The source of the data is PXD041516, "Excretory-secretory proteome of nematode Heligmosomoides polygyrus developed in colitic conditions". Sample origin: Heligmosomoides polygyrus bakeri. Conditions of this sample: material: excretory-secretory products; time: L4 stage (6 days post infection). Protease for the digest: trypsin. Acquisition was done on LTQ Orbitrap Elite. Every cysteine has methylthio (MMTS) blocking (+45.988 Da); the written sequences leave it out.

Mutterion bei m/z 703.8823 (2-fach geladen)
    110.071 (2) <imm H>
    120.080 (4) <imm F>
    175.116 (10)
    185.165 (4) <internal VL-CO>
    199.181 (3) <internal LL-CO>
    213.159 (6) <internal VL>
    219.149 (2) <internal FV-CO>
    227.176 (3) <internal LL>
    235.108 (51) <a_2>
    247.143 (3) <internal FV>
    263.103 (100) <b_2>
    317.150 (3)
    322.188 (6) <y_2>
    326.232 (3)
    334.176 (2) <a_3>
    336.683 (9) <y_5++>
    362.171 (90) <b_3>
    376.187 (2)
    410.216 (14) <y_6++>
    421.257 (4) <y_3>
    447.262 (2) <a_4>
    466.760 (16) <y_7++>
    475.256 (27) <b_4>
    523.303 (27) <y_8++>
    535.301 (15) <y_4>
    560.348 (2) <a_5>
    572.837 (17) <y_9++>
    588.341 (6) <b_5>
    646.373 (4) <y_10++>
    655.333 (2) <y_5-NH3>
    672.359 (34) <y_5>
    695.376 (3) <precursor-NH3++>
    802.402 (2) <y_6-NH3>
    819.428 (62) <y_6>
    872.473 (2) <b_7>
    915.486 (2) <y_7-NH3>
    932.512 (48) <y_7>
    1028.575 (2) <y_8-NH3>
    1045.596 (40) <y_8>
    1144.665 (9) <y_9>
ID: DFVLLFHNVFR [very strong, 99%]
Molecular formula: C69H99N17O15 | Calculated monoisotopic mass: 1405.7507 Da | Error: -0.4 ppm | Share of listed intensity explained: 97% | Backbone bonds with an ion: 9 of 10 | Protein match: Venom allergen/ancylostoma secreted protein-like 3 isoform 1 (G4XWX0) | Position in protein: 37-47 | Species: Heligmosomoides polygyrus | Measured neutral mass: 1405.750 Da | Residues whose order the peaks leave open: F10-R11